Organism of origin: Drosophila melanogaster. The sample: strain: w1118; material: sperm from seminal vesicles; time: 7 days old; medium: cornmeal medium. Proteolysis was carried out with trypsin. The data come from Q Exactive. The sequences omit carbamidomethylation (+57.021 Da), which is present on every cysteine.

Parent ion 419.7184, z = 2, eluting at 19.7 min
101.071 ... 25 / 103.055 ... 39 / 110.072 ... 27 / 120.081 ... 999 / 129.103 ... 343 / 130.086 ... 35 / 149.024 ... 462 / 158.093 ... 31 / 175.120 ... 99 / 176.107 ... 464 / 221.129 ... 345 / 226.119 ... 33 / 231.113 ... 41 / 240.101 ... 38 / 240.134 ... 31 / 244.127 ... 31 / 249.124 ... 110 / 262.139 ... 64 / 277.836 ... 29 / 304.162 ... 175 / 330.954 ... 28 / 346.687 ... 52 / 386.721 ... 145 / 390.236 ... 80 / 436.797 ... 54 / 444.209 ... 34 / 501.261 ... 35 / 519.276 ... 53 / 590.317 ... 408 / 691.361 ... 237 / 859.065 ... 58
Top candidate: FTAEKDK
P(correct): 99%
Modified residues: none
Formula: C37H59N9O13
Theoretical neutral mass: 837.4232 Da
Precursor error: -1.2 ppm
Intensity explained: 61%
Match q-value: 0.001
Protein match: Male fertility factor kl3 (kl-3, A8Y5B7)
Residues: 2799-2805
Protein's organism: Drosophila melanogaster
Observed mass: 837.422 Da
Interpreted peaks: y2 262.139, y3 390.236, y4 519.276, y5 590.317, y6 691.361, b2 249.124, y1-H2O 129.103, y1-NH3 130.086, y2-H2O 244.127, y4-H2O 501.261, b2-H2O 231.113, a2 221.129, int. AEKD 444.209, imm. F 120.081